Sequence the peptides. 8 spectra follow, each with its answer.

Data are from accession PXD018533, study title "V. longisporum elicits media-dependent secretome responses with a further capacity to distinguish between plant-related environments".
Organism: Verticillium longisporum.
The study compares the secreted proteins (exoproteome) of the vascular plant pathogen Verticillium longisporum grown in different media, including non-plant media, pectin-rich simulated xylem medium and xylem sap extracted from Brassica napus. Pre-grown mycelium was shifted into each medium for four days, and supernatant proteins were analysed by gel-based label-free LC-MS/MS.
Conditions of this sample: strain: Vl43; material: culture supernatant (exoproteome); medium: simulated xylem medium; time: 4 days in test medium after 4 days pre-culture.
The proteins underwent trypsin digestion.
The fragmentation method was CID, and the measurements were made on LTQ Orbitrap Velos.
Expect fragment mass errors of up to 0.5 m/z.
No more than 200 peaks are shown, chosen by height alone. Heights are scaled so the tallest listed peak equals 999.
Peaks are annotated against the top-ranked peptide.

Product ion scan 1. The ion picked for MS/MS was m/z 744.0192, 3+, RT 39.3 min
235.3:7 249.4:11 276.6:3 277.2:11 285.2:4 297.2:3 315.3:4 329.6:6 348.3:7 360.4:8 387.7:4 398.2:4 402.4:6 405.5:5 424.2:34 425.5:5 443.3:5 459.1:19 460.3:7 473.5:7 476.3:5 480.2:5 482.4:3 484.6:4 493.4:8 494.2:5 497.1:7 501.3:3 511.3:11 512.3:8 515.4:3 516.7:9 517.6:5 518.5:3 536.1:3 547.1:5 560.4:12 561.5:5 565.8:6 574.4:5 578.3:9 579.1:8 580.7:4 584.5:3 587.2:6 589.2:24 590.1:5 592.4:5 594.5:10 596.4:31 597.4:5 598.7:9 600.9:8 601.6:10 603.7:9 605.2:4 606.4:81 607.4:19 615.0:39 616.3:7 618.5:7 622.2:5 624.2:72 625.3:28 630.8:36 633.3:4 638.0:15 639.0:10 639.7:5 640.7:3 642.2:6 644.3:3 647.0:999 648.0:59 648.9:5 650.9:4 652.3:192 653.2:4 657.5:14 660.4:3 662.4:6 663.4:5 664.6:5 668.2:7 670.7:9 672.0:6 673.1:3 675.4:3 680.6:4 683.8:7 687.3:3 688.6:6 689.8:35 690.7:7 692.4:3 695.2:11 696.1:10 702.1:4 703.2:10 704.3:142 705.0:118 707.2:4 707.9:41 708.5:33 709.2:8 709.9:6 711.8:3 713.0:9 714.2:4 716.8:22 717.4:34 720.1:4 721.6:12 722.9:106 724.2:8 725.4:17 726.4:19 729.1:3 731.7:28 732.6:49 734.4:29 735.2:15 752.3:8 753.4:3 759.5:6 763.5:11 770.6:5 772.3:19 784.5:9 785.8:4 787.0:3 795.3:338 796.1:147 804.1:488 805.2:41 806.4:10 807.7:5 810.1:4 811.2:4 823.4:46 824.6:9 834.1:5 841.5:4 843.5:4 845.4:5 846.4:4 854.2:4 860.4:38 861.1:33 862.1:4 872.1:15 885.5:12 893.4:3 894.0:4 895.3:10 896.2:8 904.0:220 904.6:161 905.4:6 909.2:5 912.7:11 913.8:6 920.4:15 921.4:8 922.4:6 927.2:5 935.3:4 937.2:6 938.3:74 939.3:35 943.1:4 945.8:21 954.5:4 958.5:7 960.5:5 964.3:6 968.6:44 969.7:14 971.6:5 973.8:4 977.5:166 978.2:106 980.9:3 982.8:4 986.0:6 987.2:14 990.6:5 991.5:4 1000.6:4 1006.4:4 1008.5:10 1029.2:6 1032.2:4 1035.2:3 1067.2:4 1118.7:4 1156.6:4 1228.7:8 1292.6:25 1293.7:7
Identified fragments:
1292.6,y10
647.0,y10^2
704.3,y11^2
804.1,y13^2
860.4,y14^2
904.0,y15^2
977.5,y16^2
652.3,y16^3
689.8,y17^3
424.2,b3
624.2,b5
823.4,b7
938.3,b8
968.6,y16-18^2
606.4,b5-18
734.4,b6-18
607.4,b5-18 isotope
625.3,b5 isotope
824.6,b7 isotope
939.3,b8 isotope
1293.7,y10 isotope
Suggested sequence: YLM(ox)SLQADPYM(ox)FHQANLR (0.90)
Error: +0.5 ppm; Precursor neutral mass: 2229.036 Da

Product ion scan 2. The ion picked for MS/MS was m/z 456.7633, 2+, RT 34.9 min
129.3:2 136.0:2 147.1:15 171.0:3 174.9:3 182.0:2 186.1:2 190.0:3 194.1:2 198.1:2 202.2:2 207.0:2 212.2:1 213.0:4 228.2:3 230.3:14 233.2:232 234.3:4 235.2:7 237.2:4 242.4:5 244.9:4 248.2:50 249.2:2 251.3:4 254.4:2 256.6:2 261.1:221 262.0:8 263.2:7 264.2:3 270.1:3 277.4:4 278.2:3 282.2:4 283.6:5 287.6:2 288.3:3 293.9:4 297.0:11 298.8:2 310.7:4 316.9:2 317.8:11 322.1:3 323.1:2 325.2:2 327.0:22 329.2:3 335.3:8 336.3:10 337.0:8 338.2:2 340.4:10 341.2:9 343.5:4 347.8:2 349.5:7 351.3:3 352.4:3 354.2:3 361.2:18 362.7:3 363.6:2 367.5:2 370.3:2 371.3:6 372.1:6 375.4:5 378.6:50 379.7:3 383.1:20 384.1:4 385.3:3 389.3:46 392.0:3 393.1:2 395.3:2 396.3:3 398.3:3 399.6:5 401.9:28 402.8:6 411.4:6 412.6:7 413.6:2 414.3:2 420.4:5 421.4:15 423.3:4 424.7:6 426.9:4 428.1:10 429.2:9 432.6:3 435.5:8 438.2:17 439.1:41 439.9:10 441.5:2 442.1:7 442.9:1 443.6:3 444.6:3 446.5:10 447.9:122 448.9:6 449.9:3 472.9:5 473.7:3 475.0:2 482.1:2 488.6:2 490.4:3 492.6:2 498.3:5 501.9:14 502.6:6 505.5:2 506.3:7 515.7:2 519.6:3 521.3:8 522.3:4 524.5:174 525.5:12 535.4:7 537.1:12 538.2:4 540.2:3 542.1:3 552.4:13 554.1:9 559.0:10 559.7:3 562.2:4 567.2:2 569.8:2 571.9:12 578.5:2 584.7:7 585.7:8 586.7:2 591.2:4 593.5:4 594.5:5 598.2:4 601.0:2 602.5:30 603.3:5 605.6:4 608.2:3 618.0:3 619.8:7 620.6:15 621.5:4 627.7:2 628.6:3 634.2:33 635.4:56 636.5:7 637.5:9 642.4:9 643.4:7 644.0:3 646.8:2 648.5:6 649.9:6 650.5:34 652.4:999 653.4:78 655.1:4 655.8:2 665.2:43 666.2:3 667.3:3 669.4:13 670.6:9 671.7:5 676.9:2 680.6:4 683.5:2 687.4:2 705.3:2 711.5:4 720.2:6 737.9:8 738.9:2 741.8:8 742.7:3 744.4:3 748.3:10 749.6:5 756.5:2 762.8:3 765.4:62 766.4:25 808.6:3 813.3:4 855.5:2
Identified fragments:
248.2,y2
524.5,y4
652.4,y5
765.4,y6
261.1,b2
389.3,b3
665.2,b5
766.4,b6
635.4,y5-17
233.2,a2
447.9,precursor-18^2
525.5,y4 isotope
636.5,y5-17 isotope
653.4,y5 isotope
666.2,b5 isotope
Suggested sequence: FLQYLTK (0.99)
Error: +0.4 ppm; Precursor neutral mass: 911.512 Da

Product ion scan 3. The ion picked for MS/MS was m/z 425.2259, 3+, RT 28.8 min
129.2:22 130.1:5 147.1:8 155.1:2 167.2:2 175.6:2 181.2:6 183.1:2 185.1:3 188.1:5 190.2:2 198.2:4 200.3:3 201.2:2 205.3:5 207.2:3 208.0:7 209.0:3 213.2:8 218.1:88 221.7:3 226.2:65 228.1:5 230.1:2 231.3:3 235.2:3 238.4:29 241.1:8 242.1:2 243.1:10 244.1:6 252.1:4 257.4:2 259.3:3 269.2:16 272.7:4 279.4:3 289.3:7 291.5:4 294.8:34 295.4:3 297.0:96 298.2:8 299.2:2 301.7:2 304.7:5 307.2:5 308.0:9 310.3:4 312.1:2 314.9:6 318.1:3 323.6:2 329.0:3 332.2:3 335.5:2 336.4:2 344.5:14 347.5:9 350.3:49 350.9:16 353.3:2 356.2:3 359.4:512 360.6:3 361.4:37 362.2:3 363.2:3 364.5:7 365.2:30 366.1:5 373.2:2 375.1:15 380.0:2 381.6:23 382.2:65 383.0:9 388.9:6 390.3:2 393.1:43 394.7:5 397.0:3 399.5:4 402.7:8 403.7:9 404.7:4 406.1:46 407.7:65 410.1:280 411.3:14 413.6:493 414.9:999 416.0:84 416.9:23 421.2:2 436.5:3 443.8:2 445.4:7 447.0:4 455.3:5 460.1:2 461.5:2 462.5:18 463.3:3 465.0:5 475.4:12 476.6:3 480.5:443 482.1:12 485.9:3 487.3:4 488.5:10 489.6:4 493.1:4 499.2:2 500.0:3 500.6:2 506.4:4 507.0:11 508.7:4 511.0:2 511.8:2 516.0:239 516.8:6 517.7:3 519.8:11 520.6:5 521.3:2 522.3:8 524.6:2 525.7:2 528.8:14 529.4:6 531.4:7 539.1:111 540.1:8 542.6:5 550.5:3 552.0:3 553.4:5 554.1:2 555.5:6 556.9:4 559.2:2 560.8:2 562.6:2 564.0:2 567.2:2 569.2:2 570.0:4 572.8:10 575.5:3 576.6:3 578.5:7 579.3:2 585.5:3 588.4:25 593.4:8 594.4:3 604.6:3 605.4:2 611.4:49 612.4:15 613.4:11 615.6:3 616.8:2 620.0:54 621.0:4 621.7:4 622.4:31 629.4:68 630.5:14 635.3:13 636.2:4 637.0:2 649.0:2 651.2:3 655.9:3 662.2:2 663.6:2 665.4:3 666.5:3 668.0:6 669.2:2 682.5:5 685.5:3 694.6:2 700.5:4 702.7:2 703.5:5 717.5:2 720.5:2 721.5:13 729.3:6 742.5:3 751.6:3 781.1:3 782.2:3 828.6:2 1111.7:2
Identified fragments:
218.1,y2
238.4,y4^2
588.4,y5
294.8,y5^2
359.4,y6^2
480.5,y8^2
516.0,y9^2
129.2,y1-18
350.3,y6-18^2
414.9,y7-18^2
226.2,b2-18
297.0,b3-18
410.1,b4-18
539.1,b5-18
411.3,b4-18 isotope
540.1,b5-18 isotope
Suggested sequence: ENALEEIKEAK (0.99)
Error: -0.2 ppm; Precursor neutral mass: 1272.656 Da

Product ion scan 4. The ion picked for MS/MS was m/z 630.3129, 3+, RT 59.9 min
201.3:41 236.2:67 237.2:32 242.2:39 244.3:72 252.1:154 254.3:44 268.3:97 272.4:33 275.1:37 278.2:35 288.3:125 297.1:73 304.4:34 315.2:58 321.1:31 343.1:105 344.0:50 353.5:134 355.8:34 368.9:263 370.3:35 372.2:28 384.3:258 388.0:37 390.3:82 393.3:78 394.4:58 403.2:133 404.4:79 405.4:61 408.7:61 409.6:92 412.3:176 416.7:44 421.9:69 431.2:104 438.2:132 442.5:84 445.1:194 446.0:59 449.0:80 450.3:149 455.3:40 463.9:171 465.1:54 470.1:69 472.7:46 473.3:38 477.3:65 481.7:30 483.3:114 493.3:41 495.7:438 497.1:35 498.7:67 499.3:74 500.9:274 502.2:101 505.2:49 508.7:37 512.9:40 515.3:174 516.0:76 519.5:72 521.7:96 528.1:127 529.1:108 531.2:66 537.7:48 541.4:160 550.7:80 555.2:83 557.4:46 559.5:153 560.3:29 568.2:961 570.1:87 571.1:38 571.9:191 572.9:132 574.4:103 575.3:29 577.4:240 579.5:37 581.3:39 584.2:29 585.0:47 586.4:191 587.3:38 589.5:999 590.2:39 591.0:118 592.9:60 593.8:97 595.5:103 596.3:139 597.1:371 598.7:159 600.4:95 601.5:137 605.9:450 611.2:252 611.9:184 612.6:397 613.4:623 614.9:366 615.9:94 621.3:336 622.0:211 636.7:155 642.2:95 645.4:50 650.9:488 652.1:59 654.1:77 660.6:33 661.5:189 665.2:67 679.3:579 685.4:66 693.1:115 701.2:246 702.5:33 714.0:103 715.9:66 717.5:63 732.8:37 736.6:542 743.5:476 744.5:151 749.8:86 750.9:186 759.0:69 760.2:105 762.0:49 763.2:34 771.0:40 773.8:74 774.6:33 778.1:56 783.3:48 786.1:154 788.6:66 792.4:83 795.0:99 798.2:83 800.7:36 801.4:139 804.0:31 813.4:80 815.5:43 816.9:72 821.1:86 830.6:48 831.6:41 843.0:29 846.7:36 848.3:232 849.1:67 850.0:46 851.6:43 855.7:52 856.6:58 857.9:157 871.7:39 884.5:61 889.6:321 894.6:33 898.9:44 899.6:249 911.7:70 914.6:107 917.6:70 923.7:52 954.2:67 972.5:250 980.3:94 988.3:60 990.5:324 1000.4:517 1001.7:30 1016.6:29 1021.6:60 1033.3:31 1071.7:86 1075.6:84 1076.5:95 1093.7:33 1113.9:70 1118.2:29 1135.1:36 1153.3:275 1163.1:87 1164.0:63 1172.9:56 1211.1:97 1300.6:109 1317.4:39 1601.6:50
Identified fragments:
288.3,y2
403.2,y3
589.5,y4
736.6,y5
368.9,y5^2
899.6,y6
450.3,y6^2
1000.4,y7
500.9,y7^2
605.9,y9^2
795.0,y13^2
372.2,b5
679.3,b8
889.6,b10
990.5,b11
495.7,b11^2
577.4,b12^2
1300.6,b13
650.9,b13^2
801.4,b15^2
597.1,y9-18^2
568.2,b12-18^2
Suggested sequence: TGAAASGYPITYFWDIR (0.99)
Error: +0.7 ppm; Precursor neutral mass: 1887.917 Da

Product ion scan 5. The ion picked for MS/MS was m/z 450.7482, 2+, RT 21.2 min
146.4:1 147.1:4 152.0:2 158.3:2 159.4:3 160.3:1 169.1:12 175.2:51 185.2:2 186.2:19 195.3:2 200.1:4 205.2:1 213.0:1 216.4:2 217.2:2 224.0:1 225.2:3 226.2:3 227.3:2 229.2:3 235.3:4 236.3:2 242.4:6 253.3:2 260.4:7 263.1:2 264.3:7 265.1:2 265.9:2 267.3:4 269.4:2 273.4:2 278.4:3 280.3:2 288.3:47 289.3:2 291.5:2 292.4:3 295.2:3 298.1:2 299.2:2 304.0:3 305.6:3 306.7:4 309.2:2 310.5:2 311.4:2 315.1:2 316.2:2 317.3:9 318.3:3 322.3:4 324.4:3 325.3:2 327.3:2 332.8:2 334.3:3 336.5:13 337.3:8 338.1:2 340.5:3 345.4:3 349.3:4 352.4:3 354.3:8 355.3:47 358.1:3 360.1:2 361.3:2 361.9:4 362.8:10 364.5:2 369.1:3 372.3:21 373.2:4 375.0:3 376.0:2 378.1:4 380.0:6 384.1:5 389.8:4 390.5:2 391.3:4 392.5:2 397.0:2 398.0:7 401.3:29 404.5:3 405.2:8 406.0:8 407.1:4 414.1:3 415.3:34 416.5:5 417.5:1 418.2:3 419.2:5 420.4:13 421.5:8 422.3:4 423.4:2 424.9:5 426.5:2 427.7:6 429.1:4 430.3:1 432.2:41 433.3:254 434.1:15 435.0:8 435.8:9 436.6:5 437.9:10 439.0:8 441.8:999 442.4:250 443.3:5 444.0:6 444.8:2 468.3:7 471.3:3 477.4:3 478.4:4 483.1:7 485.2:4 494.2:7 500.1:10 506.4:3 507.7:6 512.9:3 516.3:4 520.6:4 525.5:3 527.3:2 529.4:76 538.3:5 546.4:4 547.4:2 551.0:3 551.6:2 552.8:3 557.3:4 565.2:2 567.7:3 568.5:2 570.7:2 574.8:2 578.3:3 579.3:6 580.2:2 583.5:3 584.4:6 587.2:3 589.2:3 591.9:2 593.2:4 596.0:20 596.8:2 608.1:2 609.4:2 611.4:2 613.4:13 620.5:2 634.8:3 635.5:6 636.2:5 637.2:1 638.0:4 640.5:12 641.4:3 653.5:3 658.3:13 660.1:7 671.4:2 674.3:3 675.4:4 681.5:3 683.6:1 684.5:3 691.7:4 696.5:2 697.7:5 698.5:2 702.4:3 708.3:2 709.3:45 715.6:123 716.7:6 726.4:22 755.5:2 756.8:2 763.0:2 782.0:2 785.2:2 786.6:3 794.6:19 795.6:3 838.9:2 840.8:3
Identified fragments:
175.2,y1
288.3,y2
401.3,y3
529.4,y4
715.6,y6
415.3,y7^2
372.3,b4
726.4,b7
355.3,b4-17
709.3,b7-17
441.8,precursor-18^2
373.2,b4 isotope
716.7,y6 isotope
Suggested sequence: ANGEQLLR (0.99)
Error: -0.7 ppm; Precursor neutral mass: 899.482 Da

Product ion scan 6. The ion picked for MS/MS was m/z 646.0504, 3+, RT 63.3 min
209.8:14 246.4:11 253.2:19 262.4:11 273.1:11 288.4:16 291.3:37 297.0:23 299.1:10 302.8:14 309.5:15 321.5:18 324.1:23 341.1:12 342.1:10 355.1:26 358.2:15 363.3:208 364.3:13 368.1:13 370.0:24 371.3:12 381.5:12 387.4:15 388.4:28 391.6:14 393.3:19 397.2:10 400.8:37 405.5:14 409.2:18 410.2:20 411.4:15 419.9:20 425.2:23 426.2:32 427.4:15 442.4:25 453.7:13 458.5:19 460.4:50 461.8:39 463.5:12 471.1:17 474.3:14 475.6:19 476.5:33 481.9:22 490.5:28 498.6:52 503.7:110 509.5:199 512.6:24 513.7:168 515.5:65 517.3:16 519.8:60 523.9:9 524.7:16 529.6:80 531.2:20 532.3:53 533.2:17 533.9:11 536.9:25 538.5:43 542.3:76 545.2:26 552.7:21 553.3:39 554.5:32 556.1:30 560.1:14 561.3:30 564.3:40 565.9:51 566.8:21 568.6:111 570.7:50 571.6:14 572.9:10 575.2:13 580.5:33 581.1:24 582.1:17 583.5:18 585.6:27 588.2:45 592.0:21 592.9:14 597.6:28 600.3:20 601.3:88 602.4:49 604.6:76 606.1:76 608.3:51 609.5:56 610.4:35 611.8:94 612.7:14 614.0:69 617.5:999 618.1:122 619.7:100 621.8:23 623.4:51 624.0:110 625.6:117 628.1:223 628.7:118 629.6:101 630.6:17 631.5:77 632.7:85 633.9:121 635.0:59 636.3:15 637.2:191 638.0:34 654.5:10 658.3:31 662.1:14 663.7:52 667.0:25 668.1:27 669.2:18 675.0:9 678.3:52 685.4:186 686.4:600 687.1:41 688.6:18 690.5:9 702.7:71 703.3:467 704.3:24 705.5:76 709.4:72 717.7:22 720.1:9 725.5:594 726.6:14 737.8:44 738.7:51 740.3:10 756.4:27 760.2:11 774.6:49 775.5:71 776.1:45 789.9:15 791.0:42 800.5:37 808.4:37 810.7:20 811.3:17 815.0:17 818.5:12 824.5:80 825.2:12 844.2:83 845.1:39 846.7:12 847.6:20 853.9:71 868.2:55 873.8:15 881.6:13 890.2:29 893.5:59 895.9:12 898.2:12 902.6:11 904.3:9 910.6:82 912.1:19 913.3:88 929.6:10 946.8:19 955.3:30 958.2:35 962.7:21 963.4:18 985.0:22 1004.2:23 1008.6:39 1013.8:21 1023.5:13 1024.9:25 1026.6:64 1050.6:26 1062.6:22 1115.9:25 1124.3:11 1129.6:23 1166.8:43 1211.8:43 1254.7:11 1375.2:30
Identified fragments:
725.5,y7
363.3,y7^2
910.6,y9
617.5,y12^2
703.3,b7
800.5,b8
913.3,b9
1026.6,b10
513.7,b10^2
1211.8,b12
685.4,b7-18
686.4,b7-17
704.3,b7 isotope
726.6,y7 isotope
Suggested sequence: AGLFNTVPIIGQPVAAVLR (0.99)
Error: -0.6 ppm; Precursor neutral mass: 1935.129 Da

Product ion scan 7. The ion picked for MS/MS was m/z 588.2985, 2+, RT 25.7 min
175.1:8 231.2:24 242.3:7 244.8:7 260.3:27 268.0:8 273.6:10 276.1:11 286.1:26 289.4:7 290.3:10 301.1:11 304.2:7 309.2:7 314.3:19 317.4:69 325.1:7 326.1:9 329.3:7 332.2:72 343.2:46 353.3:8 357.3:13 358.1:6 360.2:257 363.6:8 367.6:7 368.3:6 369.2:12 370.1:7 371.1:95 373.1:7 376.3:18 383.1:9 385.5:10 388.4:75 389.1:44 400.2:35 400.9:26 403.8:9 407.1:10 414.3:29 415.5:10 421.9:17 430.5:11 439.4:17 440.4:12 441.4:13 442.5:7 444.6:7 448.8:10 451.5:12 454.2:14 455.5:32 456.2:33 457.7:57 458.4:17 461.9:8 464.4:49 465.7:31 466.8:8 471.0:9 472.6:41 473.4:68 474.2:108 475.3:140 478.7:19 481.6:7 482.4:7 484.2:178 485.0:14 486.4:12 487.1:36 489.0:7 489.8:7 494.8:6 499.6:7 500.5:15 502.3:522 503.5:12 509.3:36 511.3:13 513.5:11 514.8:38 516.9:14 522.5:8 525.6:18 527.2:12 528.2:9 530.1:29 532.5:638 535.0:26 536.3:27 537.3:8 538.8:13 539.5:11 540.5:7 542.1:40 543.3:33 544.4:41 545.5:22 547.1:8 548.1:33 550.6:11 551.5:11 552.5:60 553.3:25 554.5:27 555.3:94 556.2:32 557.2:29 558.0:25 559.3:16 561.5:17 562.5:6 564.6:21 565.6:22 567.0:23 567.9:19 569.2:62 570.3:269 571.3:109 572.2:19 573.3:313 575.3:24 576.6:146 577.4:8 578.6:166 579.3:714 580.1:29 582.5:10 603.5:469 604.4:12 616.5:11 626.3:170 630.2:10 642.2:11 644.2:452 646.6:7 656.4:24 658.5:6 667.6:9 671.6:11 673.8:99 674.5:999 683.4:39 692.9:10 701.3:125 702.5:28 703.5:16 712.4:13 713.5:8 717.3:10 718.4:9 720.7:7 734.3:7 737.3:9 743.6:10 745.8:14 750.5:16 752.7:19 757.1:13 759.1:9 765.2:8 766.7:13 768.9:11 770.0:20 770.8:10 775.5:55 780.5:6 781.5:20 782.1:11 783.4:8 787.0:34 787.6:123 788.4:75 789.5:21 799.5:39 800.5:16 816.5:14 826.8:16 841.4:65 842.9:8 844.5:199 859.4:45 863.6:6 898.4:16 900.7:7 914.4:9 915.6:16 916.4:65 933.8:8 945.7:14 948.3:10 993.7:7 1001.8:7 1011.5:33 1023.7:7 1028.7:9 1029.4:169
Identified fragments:
260.3,y2
317.4,y3
388.4,y4
475.3,y5
532.5,y6
603.5,y7
674.5,y8
787.6,y9
844.5,y10
231.2,b2
332.2,b3
389.1,b4
502.3,b5
573.3,b6
644.2,b7
701.3,b8
859.4,b10
916.4,b11
1029.4,b12
656.4,y8-18
371.1,b4-18
484.2,b5-18
555.3,b6-18
626.3,b7-18
683.4,b8-18
841.4,b10-18
1011.5,b12-18
474.2,a5
579.3,precursor-18^2
485.0,b5-18 isotope
503.5,b5 isotope
556.2,b6-18 isotope
604.4,y7 isotope
702.5,b8 isotope
Suggested sequence: DDTGIAAGSAGLK (0.99)
Error: -0.5 ppm; Precursor neutral mass: 1174.582 Da

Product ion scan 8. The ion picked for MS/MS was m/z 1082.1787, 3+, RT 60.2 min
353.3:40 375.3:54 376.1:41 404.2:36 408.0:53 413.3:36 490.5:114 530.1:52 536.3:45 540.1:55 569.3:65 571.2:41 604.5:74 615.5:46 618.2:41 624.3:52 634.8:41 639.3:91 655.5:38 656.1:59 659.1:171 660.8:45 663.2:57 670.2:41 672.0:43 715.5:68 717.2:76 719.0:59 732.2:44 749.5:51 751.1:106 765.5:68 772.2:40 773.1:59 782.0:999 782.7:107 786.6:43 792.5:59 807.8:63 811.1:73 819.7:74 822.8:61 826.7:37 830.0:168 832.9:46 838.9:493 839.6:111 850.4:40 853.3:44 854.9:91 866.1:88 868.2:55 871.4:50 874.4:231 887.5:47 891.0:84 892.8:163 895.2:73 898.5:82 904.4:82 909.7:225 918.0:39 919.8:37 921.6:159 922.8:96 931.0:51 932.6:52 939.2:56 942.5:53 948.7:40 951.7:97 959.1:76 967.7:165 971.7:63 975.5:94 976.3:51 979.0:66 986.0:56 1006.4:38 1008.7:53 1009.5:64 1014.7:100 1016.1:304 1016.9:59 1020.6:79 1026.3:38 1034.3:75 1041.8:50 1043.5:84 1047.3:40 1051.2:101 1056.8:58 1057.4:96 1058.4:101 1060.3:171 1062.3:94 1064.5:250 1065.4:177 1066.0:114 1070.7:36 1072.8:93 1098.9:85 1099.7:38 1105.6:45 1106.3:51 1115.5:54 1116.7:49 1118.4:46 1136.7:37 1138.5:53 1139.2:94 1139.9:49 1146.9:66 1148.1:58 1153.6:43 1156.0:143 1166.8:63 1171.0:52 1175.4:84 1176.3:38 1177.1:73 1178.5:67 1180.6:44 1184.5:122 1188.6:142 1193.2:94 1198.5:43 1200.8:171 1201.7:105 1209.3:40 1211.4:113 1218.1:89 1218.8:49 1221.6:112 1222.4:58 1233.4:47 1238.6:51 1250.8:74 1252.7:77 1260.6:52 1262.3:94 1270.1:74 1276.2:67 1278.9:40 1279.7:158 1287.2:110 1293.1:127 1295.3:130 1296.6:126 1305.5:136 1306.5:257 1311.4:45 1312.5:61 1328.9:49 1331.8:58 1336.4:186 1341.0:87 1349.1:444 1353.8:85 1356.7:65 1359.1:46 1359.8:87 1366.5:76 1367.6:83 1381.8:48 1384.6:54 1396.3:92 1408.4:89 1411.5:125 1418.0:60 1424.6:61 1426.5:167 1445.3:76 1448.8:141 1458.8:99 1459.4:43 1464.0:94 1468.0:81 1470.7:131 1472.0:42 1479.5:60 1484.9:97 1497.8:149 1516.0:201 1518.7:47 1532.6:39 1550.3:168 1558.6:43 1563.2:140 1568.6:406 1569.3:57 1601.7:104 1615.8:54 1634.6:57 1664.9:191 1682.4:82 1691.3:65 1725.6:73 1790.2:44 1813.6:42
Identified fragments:
375.3,y3
1064.5,y9
1279.7,y11
782.0,y14^2
838.9,y15^2
874.4,y16^2
967.7,y18^2
1305.5,y24^2
1349.1,y25^2
732.2,b7
1198.5,b11
1426.5,b13
1497.8,b14
1568.6,b15
1221.6,b23^2
1139.2,b22-18^2
1065.4,y9 isotope
Suggested sequence: ESIFASPYSSELDAANPGESQNFSILDVEK (0.90)
Error: +1.5 ppm; Precursor neutral mass: 3243.514 Da